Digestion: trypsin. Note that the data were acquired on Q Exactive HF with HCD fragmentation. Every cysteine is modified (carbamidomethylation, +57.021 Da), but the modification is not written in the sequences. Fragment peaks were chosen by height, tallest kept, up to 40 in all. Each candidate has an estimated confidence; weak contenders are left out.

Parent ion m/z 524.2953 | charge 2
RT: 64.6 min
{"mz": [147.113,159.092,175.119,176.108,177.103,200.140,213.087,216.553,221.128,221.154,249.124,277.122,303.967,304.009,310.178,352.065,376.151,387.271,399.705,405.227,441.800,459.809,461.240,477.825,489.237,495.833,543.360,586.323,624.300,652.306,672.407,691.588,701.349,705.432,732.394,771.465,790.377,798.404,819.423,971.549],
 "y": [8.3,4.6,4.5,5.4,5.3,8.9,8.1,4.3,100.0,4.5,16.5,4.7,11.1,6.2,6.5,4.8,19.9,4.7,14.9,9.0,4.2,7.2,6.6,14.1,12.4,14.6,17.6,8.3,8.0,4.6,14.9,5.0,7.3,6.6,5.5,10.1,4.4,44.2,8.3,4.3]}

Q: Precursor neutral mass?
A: 1046.576 Da [(m/z − 1.00728) × 2].

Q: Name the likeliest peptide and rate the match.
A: EFVEGVLVR, 99%

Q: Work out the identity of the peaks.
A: 175.12 = y1, 387.27 = y3, 543.36 = y5, 672.41 = y6, 771.47 = y7, 277.12 = b2, 249.12 = a2

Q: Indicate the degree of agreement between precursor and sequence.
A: The computed m/z is 524.2953; the error is therefore 0.0 ppm.

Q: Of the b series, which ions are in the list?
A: b2.